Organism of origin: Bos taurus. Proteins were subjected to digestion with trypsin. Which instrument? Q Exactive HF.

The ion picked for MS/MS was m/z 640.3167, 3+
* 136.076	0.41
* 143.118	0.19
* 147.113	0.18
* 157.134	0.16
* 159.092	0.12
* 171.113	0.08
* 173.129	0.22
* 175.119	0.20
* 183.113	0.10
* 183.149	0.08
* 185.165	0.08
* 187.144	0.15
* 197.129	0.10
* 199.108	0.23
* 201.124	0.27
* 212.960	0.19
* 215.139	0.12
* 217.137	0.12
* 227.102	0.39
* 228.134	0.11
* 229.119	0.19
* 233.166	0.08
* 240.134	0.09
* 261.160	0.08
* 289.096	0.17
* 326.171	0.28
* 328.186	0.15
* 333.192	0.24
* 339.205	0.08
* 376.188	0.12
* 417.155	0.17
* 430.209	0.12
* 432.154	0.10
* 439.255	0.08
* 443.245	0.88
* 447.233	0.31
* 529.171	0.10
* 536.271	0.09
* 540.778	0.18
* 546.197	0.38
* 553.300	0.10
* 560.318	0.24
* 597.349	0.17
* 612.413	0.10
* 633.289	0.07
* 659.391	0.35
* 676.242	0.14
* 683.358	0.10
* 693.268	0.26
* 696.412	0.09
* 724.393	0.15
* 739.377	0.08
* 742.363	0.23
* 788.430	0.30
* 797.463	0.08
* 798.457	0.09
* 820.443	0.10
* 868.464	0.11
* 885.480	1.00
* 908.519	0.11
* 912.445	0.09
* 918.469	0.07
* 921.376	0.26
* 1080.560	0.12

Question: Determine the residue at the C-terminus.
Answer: Lysine, K.

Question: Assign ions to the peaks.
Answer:
y1: 147.11
imm. W: 159.09
PE-CO internal: 199.11
LD-CO internal: 201.12
PE internal: 227.10
IN internal: 228.13
LD internal: 229.12
FL-CO internal: 233.17
FL internal: 261.16
b2: 289.10
DLP internal: 326.17
y2: 333.19
FLD internal: 376.19
b3: 417.16
y3-NH3: 430.21
C(+71.04)QE internal: 432.15
LDLP internal: 439.26
y7++: 443.25
y3: 447.23
b4-NH3: 529.17
b4: 546.20
PEVIN internal: 553.30
y4: 560.32
y5: 659.39
b5-NH3: 676.24
b5: 693.27
PEVINW internal: 739.38
y6: 788.43
y7: 885.48
b7: 921.38

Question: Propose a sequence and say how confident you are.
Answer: NC(+71.04)QEFLDLPEVINWK, probability 0.99